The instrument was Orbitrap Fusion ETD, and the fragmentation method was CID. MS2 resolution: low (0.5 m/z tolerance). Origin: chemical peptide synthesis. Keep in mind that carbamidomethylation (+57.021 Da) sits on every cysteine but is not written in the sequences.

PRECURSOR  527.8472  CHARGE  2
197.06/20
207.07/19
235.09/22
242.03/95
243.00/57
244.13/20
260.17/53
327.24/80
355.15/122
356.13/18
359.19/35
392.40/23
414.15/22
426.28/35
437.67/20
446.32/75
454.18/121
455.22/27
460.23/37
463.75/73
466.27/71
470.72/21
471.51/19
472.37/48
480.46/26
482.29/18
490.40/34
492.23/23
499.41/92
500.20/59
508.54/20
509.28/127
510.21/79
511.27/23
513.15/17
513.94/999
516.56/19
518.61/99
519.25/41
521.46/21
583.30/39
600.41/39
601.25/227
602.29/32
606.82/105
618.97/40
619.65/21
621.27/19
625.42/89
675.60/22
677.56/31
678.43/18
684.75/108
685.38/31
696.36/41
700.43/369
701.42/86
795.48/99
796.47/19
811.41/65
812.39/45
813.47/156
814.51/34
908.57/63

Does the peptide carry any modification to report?
None.

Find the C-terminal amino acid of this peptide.
It is lysine (K).

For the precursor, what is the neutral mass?
It is 1053.680 Da, since (m/z − 1.00728) × 2 gives that value.

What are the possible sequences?
AGLLVELVLK
Certainty: 99%
Other candidates: n/a

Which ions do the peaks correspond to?
y6 at 700.43, y5 at 601.25, y7 at 813.47, b4 at 355.15, b5 or y4-H2O at 454.18, b8 at 795.48, precursor-H2O^2+ at 518.61, b3 at 242.03, y6 13C at 701.42, a4 at 327.24, y8^2+ at 463.75, y2 at 260.17, y4 at 472.37, b7 at 696.36, y3 at 359.19, a5 at 426.28, y7 13C at 814.51, y5 13C at 602.29, y9^2+ at 492.23, b4 13C at 356.13

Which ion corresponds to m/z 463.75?
The peak at m/z 463.75 is the ion y8^2+, which here means the last 8 residues (LLVELVLK), charge 2+.

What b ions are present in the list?
b3, b4, b7 and b8.